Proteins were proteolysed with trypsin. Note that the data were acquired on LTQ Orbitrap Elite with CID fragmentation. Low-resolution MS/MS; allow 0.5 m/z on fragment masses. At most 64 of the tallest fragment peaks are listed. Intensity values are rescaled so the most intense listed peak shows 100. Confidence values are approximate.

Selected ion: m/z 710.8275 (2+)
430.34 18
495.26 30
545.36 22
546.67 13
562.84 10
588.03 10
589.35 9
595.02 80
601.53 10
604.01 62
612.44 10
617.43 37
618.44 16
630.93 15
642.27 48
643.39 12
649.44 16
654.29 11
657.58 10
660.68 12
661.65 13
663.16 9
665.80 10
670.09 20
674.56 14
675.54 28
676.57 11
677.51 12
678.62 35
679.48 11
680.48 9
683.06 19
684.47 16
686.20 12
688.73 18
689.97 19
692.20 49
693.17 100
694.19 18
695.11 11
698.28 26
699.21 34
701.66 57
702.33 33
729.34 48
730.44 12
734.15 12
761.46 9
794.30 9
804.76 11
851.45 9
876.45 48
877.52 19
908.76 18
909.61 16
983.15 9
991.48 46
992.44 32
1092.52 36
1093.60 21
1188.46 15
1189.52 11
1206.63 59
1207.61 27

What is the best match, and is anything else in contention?
TLNTDFSFGSM[Oxidation]GK
Probability: 0.99

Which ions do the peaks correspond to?
430.34 b4+
495.26 y5+
545.36 b5+
604.01 y11++
642.27 y6+
643.39 y6+ M+1
701.66 p-H2O++
729.34 y7+
730.44 y7+ M+1
761.46 b7-H2O+
876.45 y8+
877.52 y8+ M+1
991.48 y9+
992.44 y9+ M+1
1092.52 y10+
1093.60 y10+ M+1
1206.63 y11+
1207.61 y11+ M+1